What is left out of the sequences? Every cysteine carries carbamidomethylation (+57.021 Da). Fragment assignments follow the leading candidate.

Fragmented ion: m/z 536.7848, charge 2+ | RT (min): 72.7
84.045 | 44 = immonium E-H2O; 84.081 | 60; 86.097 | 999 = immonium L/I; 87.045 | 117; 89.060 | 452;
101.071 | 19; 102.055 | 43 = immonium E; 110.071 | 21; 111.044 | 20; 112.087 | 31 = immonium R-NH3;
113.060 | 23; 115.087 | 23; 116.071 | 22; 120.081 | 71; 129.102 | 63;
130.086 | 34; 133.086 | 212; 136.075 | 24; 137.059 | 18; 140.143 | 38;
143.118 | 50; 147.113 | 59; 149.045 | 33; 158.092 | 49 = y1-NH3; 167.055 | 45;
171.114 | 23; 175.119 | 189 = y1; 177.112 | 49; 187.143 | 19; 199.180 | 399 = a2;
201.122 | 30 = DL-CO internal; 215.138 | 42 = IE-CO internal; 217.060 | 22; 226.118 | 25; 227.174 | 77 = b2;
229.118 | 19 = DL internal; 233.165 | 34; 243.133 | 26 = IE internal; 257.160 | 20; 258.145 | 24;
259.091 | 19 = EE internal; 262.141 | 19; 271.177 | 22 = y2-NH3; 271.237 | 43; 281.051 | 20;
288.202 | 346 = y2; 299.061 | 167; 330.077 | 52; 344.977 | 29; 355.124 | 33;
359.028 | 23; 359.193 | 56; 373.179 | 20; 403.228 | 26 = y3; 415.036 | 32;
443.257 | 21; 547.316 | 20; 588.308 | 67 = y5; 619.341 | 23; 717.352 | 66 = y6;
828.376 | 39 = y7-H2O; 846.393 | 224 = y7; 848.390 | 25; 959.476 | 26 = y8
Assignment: LIEENADLR (very high, 99%)
Mods: none
Calculated mass: 1071.5560 Da
Explained intensity: 56%
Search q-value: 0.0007
Observed mass: 1071.555 Da
Order not fixed by the main ion series: N5-A6

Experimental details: The sample material stems from Mycolicibacterium smegmatis MC2 155. Conditions of this sample: strain: MC2155; treatment: anti-FLAG co-immunoprecipitation. Proteolytic enzyme: trypsin. Mass spectrometer: Q Exactive.